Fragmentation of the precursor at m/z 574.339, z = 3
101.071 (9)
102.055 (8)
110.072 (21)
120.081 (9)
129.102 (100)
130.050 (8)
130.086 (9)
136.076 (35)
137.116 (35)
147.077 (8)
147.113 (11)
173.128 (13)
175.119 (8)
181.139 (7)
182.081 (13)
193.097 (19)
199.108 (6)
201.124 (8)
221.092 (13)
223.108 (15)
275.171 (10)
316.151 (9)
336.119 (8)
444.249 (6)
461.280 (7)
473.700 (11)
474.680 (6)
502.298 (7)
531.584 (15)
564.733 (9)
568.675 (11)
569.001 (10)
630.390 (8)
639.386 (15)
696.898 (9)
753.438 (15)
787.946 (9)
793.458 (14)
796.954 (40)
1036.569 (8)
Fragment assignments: y1 (147.113) | y3 (275.171) | y5 (502.298) | y6 (630.390) | y7 (793.458) | y8 2+ (461.280) | y9 (1036.569) | y11 2+ (639.386) | y12 2+ (696.898) | y13 2+ (753.438) | y14 2+ (796.954) | b4 (444.249) | b14 2+ (787.946) | y1-H2O (129.102) | y1-NH3 (130.086) | y2-NH3 (201.124) | b2-NH3 (199.108) | internal-SID (316.151) | imm(Y) (136.076)
Suggested sequence: KSIDLKDKYKNIGAK, very high, 99%
Calculated monoisotopic mass: 1719.9883 Da; Source protein: 60 kDa heat shock protein, mitochondrial (HSPD1, P10809); Organism: Homo sapiens; Order not fixed by the main ion series: L5-K6, N11-I12, G13-A14

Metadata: Sampled organism(s): Homo sapiens. Sample details: strain: MCF-7; material: cell lysate; method: SILAC, Q Exactive; silac pair: MCF-7 vs MCF-7 control. The spectra were recorded with HCD fragmentation.